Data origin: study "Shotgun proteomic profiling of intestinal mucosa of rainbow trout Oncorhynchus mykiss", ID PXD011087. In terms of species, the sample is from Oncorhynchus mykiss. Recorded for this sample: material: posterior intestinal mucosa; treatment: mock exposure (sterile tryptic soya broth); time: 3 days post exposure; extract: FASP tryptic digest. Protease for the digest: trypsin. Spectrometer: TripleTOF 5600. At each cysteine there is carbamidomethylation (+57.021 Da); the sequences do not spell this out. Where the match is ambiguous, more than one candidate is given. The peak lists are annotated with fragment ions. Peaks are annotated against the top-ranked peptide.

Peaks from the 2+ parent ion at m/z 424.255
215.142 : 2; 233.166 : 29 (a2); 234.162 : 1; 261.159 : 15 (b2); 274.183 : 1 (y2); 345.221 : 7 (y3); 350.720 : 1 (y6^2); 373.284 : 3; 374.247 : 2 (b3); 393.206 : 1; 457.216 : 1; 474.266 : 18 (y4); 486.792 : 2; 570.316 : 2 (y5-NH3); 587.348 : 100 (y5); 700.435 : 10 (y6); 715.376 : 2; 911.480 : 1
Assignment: FLLEAVR, probability 85% or FLNVLNK, probability 10%
Formula: C40H66N10O10; Bonds covered: 5 of 6; Order taken from the database: V6-R7